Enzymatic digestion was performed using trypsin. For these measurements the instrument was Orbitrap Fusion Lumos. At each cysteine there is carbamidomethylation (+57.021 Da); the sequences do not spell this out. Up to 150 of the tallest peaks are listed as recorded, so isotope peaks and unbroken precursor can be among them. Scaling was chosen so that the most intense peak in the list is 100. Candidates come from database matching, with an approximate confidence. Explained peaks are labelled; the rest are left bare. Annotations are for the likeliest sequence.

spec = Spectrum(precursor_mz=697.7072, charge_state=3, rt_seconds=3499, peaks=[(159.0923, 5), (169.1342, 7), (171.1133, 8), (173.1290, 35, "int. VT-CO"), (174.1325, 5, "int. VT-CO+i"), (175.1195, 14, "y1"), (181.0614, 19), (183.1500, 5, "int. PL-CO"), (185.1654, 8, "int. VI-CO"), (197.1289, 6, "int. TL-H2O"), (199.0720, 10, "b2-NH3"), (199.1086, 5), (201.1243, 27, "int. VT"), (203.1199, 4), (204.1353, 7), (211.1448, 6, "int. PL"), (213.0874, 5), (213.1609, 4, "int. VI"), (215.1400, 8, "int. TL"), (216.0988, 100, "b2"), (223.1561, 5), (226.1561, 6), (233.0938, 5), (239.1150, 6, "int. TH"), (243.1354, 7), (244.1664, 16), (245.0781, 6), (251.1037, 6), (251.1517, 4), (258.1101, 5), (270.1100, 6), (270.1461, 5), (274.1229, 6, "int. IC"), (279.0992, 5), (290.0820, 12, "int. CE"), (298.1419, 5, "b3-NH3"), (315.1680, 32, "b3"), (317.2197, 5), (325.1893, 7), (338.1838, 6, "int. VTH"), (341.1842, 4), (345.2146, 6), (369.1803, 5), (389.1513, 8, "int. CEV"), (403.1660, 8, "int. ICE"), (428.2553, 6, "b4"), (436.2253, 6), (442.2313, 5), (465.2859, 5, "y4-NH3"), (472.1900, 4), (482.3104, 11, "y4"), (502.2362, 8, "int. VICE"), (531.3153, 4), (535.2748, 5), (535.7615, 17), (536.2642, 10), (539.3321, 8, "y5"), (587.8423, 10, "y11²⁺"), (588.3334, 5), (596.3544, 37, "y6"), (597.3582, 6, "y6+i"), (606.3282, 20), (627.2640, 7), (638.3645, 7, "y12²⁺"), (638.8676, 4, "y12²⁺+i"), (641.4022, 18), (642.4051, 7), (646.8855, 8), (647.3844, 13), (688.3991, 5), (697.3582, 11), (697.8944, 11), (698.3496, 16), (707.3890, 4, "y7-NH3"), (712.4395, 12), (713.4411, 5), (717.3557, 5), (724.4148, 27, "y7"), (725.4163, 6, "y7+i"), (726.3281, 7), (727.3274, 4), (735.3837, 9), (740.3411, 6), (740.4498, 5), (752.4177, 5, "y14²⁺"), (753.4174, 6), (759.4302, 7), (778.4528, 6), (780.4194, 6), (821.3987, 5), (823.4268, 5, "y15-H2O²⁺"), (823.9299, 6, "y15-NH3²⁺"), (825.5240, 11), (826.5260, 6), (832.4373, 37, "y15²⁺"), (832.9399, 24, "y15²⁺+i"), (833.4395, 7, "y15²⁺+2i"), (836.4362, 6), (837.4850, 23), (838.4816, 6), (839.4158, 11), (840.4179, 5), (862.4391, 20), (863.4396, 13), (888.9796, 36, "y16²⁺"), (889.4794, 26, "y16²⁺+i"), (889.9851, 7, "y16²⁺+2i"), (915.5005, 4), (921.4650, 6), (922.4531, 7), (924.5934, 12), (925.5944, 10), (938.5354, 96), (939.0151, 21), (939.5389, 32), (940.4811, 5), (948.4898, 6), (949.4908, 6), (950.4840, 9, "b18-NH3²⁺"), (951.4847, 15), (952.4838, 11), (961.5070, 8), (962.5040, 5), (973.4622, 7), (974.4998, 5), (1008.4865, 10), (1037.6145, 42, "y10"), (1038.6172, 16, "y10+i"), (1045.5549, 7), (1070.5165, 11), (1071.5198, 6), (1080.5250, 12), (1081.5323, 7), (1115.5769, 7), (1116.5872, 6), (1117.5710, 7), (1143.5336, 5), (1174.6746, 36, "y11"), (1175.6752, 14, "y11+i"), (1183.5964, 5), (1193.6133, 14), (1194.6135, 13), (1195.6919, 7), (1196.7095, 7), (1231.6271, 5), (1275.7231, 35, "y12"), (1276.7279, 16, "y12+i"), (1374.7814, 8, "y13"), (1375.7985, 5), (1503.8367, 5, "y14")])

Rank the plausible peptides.
SQVICEVTHVTLQGGPPLR
How sure: very strong

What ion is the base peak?
At m/z 216.0988 the ion is b2, which denotes the first 2 residues (SQ), charge 1+.

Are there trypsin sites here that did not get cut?
Zero missed sites.